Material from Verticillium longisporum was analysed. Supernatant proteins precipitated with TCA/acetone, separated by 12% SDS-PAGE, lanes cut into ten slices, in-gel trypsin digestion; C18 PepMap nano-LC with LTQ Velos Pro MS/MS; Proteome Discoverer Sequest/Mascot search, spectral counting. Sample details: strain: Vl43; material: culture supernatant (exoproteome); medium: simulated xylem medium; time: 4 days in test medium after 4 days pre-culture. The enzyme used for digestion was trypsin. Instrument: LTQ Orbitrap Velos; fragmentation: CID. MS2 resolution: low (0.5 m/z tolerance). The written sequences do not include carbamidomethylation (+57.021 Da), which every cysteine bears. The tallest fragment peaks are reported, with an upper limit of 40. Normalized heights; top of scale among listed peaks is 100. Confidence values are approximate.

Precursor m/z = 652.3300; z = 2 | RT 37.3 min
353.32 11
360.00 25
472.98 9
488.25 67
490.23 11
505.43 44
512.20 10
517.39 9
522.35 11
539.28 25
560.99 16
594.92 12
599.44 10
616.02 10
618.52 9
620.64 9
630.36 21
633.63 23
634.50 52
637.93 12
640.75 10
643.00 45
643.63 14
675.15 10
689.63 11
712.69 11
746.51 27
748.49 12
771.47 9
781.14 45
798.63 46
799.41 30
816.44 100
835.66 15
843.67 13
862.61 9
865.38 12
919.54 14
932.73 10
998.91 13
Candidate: FN[-17.0265]DQPTITVGTK 0.35
Measured neutral mass: 1302.645 Da
Annotated peaks: 505.43 -> y5, 618.52 -> y6 +I, 816.44 -> y8 +PT, 472.98 -> y9(2+) +Q, 360.00 -> b3 +FN[-17.0265]D, 488.25 -> b4 +Q, 643.00 -> prec-H2O(2+)